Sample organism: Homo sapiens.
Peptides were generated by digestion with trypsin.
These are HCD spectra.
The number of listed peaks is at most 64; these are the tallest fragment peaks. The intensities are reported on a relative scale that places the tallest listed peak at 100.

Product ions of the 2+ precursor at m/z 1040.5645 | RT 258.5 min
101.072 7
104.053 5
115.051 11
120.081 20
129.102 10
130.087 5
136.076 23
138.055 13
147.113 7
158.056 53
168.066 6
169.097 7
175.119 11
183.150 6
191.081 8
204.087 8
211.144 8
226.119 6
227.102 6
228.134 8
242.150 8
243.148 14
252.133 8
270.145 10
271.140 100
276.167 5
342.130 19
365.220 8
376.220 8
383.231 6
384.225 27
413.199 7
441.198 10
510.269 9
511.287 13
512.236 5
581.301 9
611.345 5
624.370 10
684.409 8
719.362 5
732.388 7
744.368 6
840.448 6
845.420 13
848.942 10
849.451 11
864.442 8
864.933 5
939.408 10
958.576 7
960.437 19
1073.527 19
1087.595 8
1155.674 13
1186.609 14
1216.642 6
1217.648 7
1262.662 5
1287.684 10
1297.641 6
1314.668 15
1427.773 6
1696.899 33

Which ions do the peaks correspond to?
175.119 is y1; 276.167 is y2; 510.269 is y4; 581.301 is y5; 744.368 is y6; 845.420 is y7; 960.437 is y8; 1073.527 is y9; 1186.609 is y10; 1314.668 is y11; 1696.899 is y15; 848.942 is y15 2+; 158.056 is b1; 271.140 is b2; 384.225 is b3; 1297.641 is y11-NH3; 243.148 is a2; 169.097 is internal PA; 183.150 is internal LP-CO; 211.144 is internal LP; 242.150 is internal LQ; 252.133 is internal PAT-H2O; 270.145 is internal PAT; 383.231 is internal LPAT; 511.287 is internal PATLQ; 624.370 is internal PATLQL; 101.072 is Imm-Q; 120.081 is Imm-F; 136.076 is Imm-Y; 849.451 is y15 2+ isotope

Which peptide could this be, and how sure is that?
  (carb)-NLLPATLQLIDTYASFTR 0.99

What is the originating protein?
E3 ubiquitin-protein ligase UBR4 (UBR4, Q5T4S7), residues 1157 to 1174.